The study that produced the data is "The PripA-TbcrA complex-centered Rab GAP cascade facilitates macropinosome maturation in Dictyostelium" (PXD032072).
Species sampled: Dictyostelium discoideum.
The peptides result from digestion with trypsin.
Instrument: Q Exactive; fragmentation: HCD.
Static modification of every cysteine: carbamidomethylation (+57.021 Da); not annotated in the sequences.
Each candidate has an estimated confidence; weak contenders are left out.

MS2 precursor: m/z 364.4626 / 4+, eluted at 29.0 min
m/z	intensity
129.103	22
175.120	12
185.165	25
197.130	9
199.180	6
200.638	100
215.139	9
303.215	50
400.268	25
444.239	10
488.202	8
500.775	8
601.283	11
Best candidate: ELLVLDEKDPKR - 90%
Molecular formula: C64H111N17O21; Bond coverage: 5 of 11; Source protein: Small ribosomal subunit protein uS4 (rps9, P14132); Protein positions: 55-66; Species: Dictyostelium discoideum; Residues the ladder does not order: E1-V4, D6-D9
Labelled peaks: 175.120 = y1, 200.638 = y3++, 215.139 = a2, 303.215 = y2, 400.268 = y3, 444.239 = y7++, 488.202 = int(DEKD), 500.775 = y8++